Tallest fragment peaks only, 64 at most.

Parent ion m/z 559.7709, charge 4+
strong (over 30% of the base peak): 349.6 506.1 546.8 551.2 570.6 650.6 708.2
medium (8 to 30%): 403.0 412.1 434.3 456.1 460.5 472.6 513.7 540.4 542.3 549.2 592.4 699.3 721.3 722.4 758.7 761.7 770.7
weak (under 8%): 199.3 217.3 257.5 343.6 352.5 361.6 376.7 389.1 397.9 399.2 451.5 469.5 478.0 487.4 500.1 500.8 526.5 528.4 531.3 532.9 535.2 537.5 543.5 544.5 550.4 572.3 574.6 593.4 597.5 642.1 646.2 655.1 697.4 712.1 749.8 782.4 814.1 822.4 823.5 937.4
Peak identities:
* 349.6 = y(4)++
* 434.3 = y(9)+++
* 456.1 = y(6)++
* 472.6 = y(10)+++
* 487.4 = b(3)-H2O
* 506.1 = y(11)+++
* 513.7 = y(7)++ or y(2)
* 540.4 = b(8)-H2O++
* 549.2 = b(8)++ or y(12)+++
* 570.6 = y(8)++
* 592.4 = b(4)
* 593.4 = b(4) isotope
* 650.6 = y(9)++
* 697.4 = y(4)
* 708.2 = y(10)++
* 721.3 = b(5)
* 722.4 = b(5) isotope
* 758.7 = y(11)++
* 770.7 = b(12)++
* 822.4 = b(6)
* 823.5 = b(6) isotope
* 937.4 = b(7)
Potential peptides:
1) [TMT6plex]-STSSETDC[Carbamidomethyl]NDNVPSHK[TMT6plex]	99%
Calculated mass: 2235.0479 Da
Mass error: +2.9 ppm
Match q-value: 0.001
From protein: GRB2-associated-binding protein 1 (GAB1, Q13480)
Protein positions: 206-221
Precursor neutral mass: 2235.054 Da
Residues the ladder does not order: S1-S4, N9-D10, N11-V12, P13-K16

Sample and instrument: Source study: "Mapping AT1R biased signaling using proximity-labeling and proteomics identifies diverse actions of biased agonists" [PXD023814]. Species of origin: Homo sapiens. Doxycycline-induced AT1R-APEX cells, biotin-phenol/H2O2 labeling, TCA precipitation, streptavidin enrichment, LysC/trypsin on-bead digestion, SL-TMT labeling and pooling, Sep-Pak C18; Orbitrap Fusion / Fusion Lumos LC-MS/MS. Experimental condition: material: cells (streptavidin-enriched proximity-labeled proteins); genotype: doxycycline-inducible AT1R-APEX overexpression; extract: biotin-streptavidin enrichment; method: TMT multiplexed labeling, Orbitrap. The protease here was trypsin. Fragmentation method: CID. Expect fragment mass errors of up to 0.5 m/z.